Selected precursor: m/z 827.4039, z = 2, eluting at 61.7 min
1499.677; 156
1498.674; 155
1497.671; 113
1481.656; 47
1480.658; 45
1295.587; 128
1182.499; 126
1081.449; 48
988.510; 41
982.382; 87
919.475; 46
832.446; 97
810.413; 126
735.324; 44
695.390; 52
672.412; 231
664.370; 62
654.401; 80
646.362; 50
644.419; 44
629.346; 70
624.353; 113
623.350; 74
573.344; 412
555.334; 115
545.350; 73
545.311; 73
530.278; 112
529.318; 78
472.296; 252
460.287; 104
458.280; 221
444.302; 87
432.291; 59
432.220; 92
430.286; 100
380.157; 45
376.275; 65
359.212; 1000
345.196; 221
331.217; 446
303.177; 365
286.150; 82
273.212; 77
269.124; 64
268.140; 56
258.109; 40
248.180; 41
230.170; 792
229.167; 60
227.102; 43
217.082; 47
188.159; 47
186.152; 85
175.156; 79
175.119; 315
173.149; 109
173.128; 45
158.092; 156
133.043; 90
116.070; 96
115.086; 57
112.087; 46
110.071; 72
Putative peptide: (+229.16)-ELTVC(+57.02)SSSEEQR
Certainty: secure
PTMs: a TMT 6/10/11-plex tag on the N-terminus and carbamidomethylation on C5 | Formula: C63[13C]4H113N18[15N]O27S | Calculated monoisotopic mass: 1652.7879 Da | Share of listed intensity explained: 63% | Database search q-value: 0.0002 | Species: Homo sapiens | Measured neutral mass: 1652.793 Da | Order not shown by the fragments: S7-E9
Peak annotations:
1499.677; 156 none
1498.674; 155 none
1497.671; 113 none
1481.656; 47 none
1480.658; 45 none
1295.587; 128 y11
1182.499; 126 y10
1081.449; 48 y9
988.510; 41 none
982.382; 87 y8
919.475; 46 b6
832.446; 97 b5
810.413; 126 none
735.324; 44 y6
695.390; 52 none
672.412; 231 b4
664.370; 62 none
654.401; 80 b4-H2O
646.362; 50 none
644.419; 44 a4
629.346; 70 none
624.353; 113 none
623.350; 74 none
573.344; 412 b3
555.334; 115 b3-H2O
545.350; 73 a3
545.311; 73 none
530.278; 112 none
529.318; 78 none
472.296; 252 b2
460.287; 104 none
458.280; 221 none
444.302; 87 a2
432.291; 59 none
432.220; 92 y3
430.286; 100 none
380.157; 45 none
376.275; 65 none
359.212; 1000 b1
345.196; 221 none
331.217; 446 a1
303.177; 365 y2
286.150; 82 y2-NH3
273.212; 77 none
269.124; 64 none
268.140; 56 none
258.109; 40 internal EQ
248.180; 41 none
230.170; 792 whole tag
229.167; 60 none
227.102; 43 none
217.082; 47 internal SE
188.159; 47 none
186.152; 85 none
175.156; 79 none
175.119; 315 y1
173.149; 109 none
173.128; 45 none
158.092; 156 y1-NH3
133.043; 90 imm(C(cam))
116.070; 96 none
115.086; 57 none
112.087; 46 imm(R-NH3)
110.071; 72 none

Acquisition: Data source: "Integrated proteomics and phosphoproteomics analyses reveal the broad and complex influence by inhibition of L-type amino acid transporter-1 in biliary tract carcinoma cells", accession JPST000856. Organism of origin: Homo sapiens. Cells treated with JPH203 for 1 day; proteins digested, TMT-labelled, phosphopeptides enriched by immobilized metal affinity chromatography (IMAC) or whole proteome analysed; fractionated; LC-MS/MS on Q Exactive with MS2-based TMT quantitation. For digestion, trypsin was used. Note that the instrument was Q Exactive.